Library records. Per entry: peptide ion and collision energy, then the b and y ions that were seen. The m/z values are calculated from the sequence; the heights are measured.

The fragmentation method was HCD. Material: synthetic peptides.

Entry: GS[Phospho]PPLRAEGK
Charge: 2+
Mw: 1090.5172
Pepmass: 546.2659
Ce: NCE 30
msms:
  147.11: 6  # y1+
  204.13: 27  # y2+
  225.03: 2  # b2+
  333.18: 1  # y3+
  385.73: 4  # y7++
  404.21: 1  # y4+
  434.26: 100  # y8++
  517.76: 2  # y9++
  560.32: 2  # y5+
  673.40: 3  # y6+
  770.45: 76  # y7+
  867.50: 4  # y8+
  888.40: 4  # b8+

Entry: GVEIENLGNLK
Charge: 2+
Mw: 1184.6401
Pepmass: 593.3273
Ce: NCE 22
msms:
  147.11: 11  # y1+
  157.10: 67  # b2+
  260.20: 10  # y2+
  286.14: 75  # b3+
  374.24: 12  # y3+
  394.22: 3  # y7++
  399.22: 24  # b4+
  431.26: 52  # y4+
  450.76: 6  # y8++
  515.28: 46  # y9++
  528.27: 15  # b5+
  544.35: 17  # y5+
  564.82: 2  # y10++
  642.31: 4  # b6+
  658.39: 45  # y6+
  755.39: 9  # b7+
  787.43: 100  # y7+
  812.41: 3  # b8+
  900.51: 73  # y8+
  926.46: 4  # b9+
  1029.56: 53  # y9+
  1039.54: 5  # b10+

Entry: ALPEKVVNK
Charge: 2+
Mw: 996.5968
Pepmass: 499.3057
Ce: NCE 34
msms:
  147.11: 5  # y1+
  185.13: 8  # b2+
  261.16: 7  # y2+
  360.22: 7  # y3+
  407.25: 100  # y7++
  459.29: 9  # y4+
  463.79: 3  # y8++
  587.39: 16  # y5+
  716.43: 13  # y6+
  813.48: 45  # y7+

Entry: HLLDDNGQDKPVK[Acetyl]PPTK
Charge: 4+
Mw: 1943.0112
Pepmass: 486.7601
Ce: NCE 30
msms:
  147.11: 12  # y1+
  221.64: 22  # y4++
  240.13: 6  # b4++
  248.16: 5  # y2+
  251.15: 34  # b2+
  306.69: 1  # y5++
  345.21: 21  # y3+
  354.67: 1  # b6++
  364.23: 16  # b3+
  383.18: 3  # b7++
  404.75: 19  # y7++
  442.27: 100  # y4+
  468.80: 7  # y8++
  479.26: 23  # b4+
  526.31: 10  # y9++
  590.34: 5  # y10++
  594.29: 34  # b5+
  612.37: 12  # y5+
  617.30: 1  # b11++
  618.85: 27  # y11++
  666.83: 28  # b12++
  708.33: 5  # b6+
  711.44: 3  # y6+
  765.35: 13  # b7+
  808.49: 33  # y7+
  1008.44: 3  # b9+

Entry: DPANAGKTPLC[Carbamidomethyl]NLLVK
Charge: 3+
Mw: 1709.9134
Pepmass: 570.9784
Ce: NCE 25
msms:
  147.11: 12  # y1+
  213.09: 28  # b2+
  284.12: 32  # b3+
  398.17: 20  # b4+
  469.20: 16  # b5+
  478.78: 24  # y8++
  529.31: 8  # y9++
  586.39: 4  # y5+
  593.35: 4  # y10++
  621.87: 56  # y11++
  657.38: 56  # y12++
  676.84: 4  # b13++
  714.41: 100  # y13++
  733.38: 4  # b14++
  746.42: 16  # y6+
  749.92: 56  # y14++
  956.56: 16  # y8+
  1057.61: 4  # y9+

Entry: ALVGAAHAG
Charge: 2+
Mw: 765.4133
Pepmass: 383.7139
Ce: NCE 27
msms:
  185.13: 75  # b2+
  284.14: 28  # y3+
  284.20: 5  # b3+
  291.65: 16  # y7++
  341.22: 1  # b4+
  348.20: 1  # y8++
  355.17: 9  # y4+
  426.21: 11  # y5+
  483.23: 100  # y6+
  582.30: 93  # y7+
  695.38: 2  # y8+

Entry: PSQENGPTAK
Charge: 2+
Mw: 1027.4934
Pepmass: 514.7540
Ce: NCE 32
msms:
  147.11: 16  # y1+
  185.09: 24  # b2+
  218.15: 18  # y2+
  313.15: 8  # b3+
  319.20: 5  # y3+
  416.25: 23  # y4+
  422.71: 1  # y8++
  442.19: 9  # b4+
  473.27: 35  # y5+
  556.24: 4  # b5+
  587.31: 34  # y6+
  613.26: 4  # b6+
  716.36: 36  # y7+
  811.36: 2  # b8+
  844.42: 29  # y8+
  882.40: 1  # b9+
  931.45: 100  # y9+

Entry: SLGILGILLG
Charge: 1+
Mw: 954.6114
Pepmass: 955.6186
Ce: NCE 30
msms:
  189.12: 11  # y2+
  201.12: 14  # b2+
  258.14: 57  # b3+
  302.21: 9  # y3+
  371.23: 86  # b4+
  484.31: 49  # b5+
  541.33: 97  # b6+
  654.42: 100  # b7+
  767.50: 36  # b8+
  880.59: 74  # b9+

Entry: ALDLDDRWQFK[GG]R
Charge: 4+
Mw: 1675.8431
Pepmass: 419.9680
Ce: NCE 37
msms:
  175.12: 45  # y1+
  185.13: 14  # b2+
  300.16: 6  # b3+
  417.26: 13  # y2+
  517.79: 41  # y6++
  564.33: 29  # y3+
  575.30: 82  # y7++
  632.81: 100  # y8++
  689.35: 21  # y9++
  692.38: 22  # y4+
  746.87: 22  # y10++
  878.46: 25  # y5+

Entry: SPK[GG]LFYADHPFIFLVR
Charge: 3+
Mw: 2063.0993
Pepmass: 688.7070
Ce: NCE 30
msms:
  175.12: 9  # y1+
  185.09: 8  # b2+
  274.19: 1  # y2+
  387.27: 3  # y3+
  427.23: 33  # b3+
  446.28: 27  # y7++
  514.81: 11  # y8++
  534.34: 11  # y4+
  540.31: 14  # b4+
  572.32: 4  # y9++
  587.29: 8  # b9++
  607.84: 8  # y10++
  647.42: 14  # y5+
  687.38: 6  # b5+
  689.37: 100  # y11++
  709.35: 1  # b11++
  762.90: 36  # y12++
  765.89: 2  # b12++
  794.49: 12  # y6+
  819.45: 34  # y13++
  839.42: 1  # b13++
  850.45: 3  # b6+
  891.55: 58  # y7+
  921.48: 2  # b7+
  940.51: 12  # y14++
  1028.60: 4  # y8+
  1036.51: 6  # b8+
  1143.63: 2  # y9+
  1173.57: 4  # b9+
  1214.67: 2  # y10+
  1377.73: 1  # y11+

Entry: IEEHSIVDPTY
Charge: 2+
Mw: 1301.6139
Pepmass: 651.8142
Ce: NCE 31
msms:
  182.08: 64  # y1+
  243.13: 9  # b2+
  283.13: 33  # y2+
  372.18: 1  # b3+
  380.18: 54  # y3+
  462.23: 21  # b8++
  495.21: 12  # y4+
  509.24: 20  # b4+
  510.75: 5  # b9++
  561.28: 7  # b10++
  596.27: 35  # b5+
  709.35: 31  # b6+
  808.42: 36  # b7+
  923.45: 100  # b8+
  1020.50: 3  # b9+
  1121.55: 7  # b10+